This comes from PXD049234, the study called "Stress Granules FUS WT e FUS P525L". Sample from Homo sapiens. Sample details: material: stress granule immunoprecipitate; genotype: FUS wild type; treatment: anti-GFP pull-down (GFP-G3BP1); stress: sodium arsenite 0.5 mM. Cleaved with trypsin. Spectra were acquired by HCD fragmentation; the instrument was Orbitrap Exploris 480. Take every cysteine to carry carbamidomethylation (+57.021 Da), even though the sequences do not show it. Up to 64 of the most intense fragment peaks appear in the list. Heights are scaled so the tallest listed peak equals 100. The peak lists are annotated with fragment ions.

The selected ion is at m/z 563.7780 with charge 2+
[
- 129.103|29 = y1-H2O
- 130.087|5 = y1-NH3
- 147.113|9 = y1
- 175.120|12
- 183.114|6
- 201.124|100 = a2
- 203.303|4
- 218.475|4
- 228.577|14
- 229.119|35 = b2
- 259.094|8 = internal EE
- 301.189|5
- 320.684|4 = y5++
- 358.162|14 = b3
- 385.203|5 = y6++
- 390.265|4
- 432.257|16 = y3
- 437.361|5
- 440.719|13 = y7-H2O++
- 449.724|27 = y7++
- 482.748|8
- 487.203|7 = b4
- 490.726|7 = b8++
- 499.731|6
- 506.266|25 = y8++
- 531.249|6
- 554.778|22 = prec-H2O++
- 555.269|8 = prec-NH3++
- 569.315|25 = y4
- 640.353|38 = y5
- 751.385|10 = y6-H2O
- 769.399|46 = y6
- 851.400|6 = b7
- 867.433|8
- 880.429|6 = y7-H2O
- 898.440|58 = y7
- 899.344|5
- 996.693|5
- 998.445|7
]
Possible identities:
1. DLEEAHREK [very high]
Modifications: none
Chemical formula: C46H75N15O18
Calculated mass: 1125.5415 Da
Precursor error: -0.0 ppm
Explained intensity: 84%
Bond coverage: 8 of 8
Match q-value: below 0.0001
Protein: CDK5 regulatory subunit-associated protein 2 (CDK5RAP2, Q96SN8)
Protein's organism: Homo sapiens
Observed mass: 1125.541 Da
Order not shown by the fragments: none